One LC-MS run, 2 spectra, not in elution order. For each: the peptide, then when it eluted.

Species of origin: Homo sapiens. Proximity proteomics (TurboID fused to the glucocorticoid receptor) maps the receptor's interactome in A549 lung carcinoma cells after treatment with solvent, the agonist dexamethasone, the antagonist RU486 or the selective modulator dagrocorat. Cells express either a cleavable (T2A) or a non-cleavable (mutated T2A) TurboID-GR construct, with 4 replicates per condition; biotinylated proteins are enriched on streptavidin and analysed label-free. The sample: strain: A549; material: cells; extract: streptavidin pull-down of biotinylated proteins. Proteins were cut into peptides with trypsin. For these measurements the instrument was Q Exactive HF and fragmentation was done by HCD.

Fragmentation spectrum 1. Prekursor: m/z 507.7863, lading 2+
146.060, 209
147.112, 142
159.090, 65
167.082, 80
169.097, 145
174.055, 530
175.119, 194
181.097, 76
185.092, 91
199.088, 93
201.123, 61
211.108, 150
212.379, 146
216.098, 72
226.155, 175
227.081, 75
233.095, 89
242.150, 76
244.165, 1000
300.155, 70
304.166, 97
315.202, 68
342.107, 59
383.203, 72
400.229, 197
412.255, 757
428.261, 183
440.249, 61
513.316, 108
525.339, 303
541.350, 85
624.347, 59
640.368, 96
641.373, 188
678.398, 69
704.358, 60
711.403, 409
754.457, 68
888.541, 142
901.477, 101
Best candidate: IW(kyn)ADIPAPK
Confidence: high
Fragment assignments:
  147.112 y1
  159.090 imm(W)
  169.097 internal PA
  226.155 y2-H2O
  244.165 y2
  300.155 internal ADI
  304.166 b2
  315.202 y3
  412.255 y4
  525.339 y5
  640.368 y6
  711.403 y7
  901.477 y8
tR = 41.4 min

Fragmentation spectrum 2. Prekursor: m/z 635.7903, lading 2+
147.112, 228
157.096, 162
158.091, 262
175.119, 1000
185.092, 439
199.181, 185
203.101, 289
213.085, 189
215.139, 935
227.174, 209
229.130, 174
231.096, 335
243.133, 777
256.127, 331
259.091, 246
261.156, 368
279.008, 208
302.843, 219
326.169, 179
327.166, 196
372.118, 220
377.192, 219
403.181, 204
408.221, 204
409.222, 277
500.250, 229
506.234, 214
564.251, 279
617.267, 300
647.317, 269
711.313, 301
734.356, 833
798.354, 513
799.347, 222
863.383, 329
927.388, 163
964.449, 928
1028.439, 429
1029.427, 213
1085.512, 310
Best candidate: LETESFQM(ox)NR
Confidence: very high
Fragment assignments:
  158.091 y1-NH3
  175.119 y1
  215.139 a2
  243.133 b2
  326.169 b3-H2O
  500.250 y4-CH4SO
  564.251 y4
  647.317 y5-CH4SO
  711.313 y5
  734.356 y6-CH4SO
  798.354 y6
  927.388 y7
  1028.439 y8
tR = 27.5 min